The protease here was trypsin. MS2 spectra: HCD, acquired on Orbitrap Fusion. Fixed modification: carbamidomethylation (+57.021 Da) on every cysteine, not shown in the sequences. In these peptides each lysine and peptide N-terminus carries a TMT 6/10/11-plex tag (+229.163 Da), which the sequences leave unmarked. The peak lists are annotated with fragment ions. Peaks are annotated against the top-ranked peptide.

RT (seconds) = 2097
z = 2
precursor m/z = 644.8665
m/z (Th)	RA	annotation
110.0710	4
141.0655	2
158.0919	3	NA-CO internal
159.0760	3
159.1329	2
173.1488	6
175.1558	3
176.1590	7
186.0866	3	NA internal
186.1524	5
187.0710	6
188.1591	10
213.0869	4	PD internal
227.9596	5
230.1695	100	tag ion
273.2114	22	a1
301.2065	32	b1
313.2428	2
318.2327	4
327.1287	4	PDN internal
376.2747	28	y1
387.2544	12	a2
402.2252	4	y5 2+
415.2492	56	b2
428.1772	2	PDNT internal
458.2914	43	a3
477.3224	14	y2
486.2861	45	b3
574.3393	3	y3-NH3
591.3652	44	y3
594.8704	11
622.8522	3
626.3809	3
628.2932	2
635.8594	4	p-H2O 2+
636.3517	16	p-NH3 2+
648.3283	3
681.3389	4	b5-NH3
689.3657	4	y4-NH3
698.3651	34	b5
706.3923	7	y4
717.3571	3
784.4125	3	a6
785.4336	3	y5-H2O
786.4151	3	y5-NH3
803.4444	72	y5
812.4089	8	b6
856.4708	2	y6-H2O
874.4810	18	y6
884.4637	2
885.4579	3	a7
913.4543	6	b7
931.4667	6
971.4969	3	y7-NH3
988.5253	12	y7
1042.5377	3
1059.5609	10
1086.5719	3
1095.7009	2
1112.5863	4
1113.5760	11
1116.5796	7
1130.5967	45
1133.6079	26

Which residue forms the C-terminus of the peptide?
It is lysine (K).

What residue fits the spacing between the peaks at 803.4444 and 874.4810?
The interval measures 71.0366 and matches alanine (A), residue mass 71.0371.

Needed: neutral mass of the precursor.
1287.718 Da, from (m/z − 1.00728) × 2.

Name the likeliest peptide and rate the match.
1. ANAPDNTK 99%

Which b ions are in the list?
b1, b2, b3, b5, b6 and b7.